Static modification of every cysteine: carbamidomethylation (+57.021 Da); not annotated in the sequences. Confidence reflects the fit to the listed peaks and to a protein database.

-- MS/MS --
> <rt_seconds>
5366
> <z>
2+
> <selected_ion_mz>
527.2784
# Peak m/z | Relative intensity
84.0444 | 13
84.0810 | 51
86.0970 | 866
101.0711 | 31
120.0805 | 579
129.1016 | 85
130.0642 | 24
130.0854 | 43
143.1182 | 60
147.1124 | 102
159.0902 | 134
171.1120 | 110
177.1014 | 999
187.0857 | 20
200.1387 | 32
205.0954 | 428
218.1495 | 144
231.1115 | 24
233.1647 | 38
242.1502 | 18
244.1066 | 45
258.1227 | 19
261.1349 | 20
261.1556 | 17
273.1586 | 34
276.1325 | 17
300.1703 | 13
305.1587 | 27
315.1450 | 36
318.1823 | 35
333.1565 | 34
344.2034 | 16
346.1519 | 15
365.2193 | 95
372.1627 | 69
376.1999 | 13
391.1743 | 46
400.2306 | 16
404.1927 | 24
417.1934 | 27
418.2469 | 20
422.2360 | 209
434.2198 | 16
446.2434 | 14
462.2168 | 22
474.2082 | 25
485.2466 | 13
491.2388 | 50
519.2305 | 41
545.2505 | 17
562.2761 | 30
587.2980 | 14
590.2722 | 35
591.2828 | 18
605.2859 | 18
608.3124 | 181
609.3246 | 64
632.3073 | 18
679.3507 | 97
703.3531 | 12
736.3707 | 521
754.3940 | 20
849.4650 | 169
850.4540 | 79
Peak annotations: 147.1124 = y1, 218.1495 = y2, 365.2193 = y3, 422.2360 = y4, 608.3124 = y5, 679.3507 = y6, 736.3707 = y7, 849.4650 = y8, 205.0954 = b2, 318.1823 = b3, 446.2434 = b5, 632.3073 = b6, 129.1016 = y1-18, 130.0854 = y1-17, 200.1387 = y2-18, 591.2828 = y5-17, 187.0857 = b2-18, 300.1703 = b3-18, 177.1014 = a2, 143.1182 = LG-28 internal, 171.1120 = LG internal, 242.1502 = LGA internal, 244.1066 = WG internal, 258.1227 = AW internal, 276.1325 = GFA internal, 315.1450 = GAW internal, 372.1627 = GAWG internal, 391.1743 = WGF internal, 84.0810 = K-17 immonium, 86.0970 = L/I immonium, 120.0805 = F immonium, 159.0902 = W immonium
Interpretation: GFLGAWGFAK (very high, 99%)
Modified residues: none; Monoisotopic mass: 1052.5444 Da; Bonds covered: 8 of 9; Species: Saccharomyces cerevisiae; Residues the ladder does not order: G1-F2

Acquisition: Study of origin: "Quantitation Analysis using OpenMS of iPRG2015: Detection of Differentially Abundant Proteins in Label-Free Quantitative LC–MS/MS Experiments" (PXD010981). The sample under study is from Saccharomyces cerevisiae. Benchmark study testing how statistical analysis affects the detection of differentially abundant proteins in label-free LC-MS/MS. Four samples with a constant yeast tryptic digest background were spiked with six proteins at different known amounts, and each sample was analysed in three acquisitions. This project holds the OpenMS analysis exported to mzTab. Digestion of the proteins employed trypsin. Run on Q Exactive, fragmented with HCD.